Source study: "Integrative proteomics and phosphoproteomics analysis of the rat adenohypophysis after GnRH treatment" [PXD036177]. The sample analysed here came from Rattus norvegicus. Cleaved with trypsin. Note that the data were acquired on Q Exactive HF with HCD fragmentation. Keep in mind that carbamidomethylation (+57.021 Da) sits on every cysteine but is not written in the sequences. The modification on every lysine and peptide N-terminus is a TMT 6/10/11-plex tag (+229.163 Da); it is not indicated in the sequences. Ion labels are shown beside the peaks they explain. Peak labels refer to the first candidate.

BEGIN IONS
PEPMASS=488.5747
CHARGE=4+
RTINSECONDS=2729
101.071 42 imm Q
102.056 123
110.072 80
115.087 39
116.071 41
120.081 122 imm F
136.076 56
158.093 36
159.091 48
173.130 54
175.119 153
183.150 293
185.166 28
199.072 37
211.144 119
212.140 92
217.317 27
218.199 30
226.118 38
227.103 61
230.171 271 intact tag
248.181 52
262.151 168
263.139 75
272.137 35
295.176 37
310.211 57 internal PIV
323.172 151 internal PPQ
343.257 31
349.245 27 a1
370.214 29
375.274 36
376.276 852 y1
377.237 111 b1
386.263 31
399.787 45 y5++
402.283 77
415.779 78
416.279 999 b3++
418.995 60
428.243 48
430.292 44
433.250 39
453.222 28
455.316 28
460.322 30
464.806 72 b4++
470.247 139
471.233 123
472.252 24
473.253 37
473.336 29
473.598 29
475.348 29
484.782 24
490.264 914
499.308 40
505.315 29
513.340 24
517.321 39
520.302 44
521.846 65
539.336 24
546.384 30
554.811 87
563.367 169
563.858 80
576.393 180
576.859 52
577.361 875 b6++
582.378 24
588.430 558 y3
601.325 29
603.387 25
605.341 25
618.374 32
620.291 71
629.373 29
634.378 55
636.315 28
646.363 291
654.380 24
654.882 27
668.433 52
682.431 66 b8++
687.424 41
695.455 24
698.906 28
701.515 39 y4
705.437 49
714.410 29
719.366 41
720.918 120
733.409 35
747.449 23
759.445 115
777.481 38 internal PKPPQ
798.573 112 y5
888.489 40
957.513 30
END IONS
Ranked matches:
1. FPKPPQPIVLK (99%)
PTMs: only the fixed ones; Formula: C87[13C]12H162N17[15N]3O19; Monoisotopic mass: 1950.2639 Da; Precursor error: +3.0 ppm; Matched intensity: 43%; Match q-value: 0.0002; Protein match: Laminin subunit alpha-5 (Lama5, F1MAN8); Protein positions: 1229-1239; Species: Rattus norvegicus; Stretches of unproven order: P2-K3, P5-Q6, V9-L10